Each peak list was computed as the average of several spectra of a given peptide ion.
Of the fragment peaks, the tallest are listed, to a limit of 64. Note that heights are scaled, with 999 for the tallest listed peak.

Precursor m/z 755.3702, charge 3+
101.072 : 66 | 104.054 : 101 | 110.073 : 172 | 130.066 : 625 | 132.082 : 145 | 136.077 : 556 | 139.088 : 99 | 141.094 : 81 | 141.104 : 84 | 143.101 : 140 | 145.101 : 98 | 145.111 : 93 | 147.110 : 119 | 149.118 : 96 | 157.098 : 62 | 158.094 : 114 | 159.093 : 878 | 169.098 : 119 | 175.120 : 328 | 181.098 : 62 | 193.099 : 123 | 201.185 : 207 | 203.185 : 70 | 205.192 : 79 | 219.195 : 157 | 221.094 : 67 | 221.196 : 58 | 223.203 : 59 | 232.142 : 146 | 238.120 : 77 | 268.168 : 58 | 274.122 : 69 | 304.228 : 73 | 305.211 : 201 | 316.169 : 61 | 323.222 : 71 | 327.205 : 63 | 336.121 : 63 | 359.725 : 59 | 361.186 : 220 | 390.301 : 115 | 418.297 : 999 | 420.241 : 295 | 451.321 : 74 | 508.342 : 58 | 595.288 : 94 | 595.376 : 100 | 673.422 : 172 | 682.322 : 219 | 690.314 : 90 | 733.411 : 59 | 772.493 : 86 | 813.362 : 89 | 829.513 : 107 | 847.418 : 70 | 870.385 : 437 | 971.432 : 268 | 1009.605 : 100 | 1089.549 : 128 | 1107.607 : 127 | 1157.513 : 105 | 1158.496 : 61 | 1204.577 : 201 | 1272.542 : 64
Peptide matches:
#1 [iTRAQ8plex]-LPTGVGYDWTGMSYQER, almost certain, 99%
Mods: an iTRAQ 8-plex tag on the N-terminus
Calculated monoisotopic mass: 2263.0886 Da
Share of listed intensity explained: 54%
Bond coverage: 12 of 16
From protein: Multidrug efflux pump subunit AcrB (acrB, P31224)
Location: 851-867
Taxon: Escherichia coli
Order not fixed by the main ion series: P2-G4, Y14-E16
Peaks accounted for:
101.072 : 66 "immonium Q" | 104.054 : 101 "immonium M" | 110.073 : 172 "unknown" | 130.066 : 625 "unknown" | 132.082 : 145 "unknown" | 136.077 : 556 "immonium Y" | 139.088 : 99 "unknown" | 141.094 : 81 "unknown" | 141.104 : 84 "unknown" | 143.101 : 140 "unknown" | 145.101 : 98 "unknown" | 145.111 : 93 "unknown" | 147.110 : 119 "unknown" | 149.118 : 96 "unknown" | 157.098 : 62 "int GV" | 158.094 : 114 "y1-NH3" | 159.093 : 878 "immonium W" | 169.098 : 119 "unknown" | 175.120 : 328 "y1" | 181.098 : 62 "unknown" | 193.099 : 123 "int GY-CO" | 201.185 : 207 "unknown" | 203.185 : 70 "unknown" | 205.192 : 79 "unknown" | 219.195 : 157 "unknown" | 221.094 : 67 "int GY" | 221.196 : 58 "unknown" | 223.203 : 59 "unknown" | 232.142 : 146 "unknown" | 238.120 : 77 "unknown" | 268.168 : 58 "unknown" | 274.122 : 69 "unknown" | 304.228 : 73 "unknown" | 305.211 : 201 "intact tag" | 316.169 : 61 "unknown" | 323.222 : 71 "unknown" | 327.205 : 63 "unknown" | 336.121 : 63 "int GYD" | 359.725 : 59 "unknown" | 361.186 : 220 "unknown" | 390.301 : 115 "a1" | 418.297 : 999 "b1" | 420.241 : 295 "unknown" | 451.321 : 74 "unknown" | 508.342 : 58 "unknown" | 595.288 : 94 "y4" | 595.376 : 100 "unknown" | 673.422 : 172 "b4" | 682.322 : 219 "y5" | 690.314 : 90 "unknown" | 733.411 : 59 "unknown" | 772.493 : 86 "b5" | 813.362 : 89 "y6" | 829.513 : 107 "b6" | 847.418 : 70 "unknown" | 870.385 : 437 "y7" | 971.432 : 268 "y8" | 1009.605 : 100 "unknown" | 1089.549 : 128 "unknown" | 1107.607 : 127 "b8" | 1157.513 : 105 "y9" | 1158.496 : 61 "unknown" | 1204.577 : 201 "unknown" | 1272.542 : 64 "y10"

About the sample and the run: Material from Escherichia coli was analysed. Fragmented by HCD.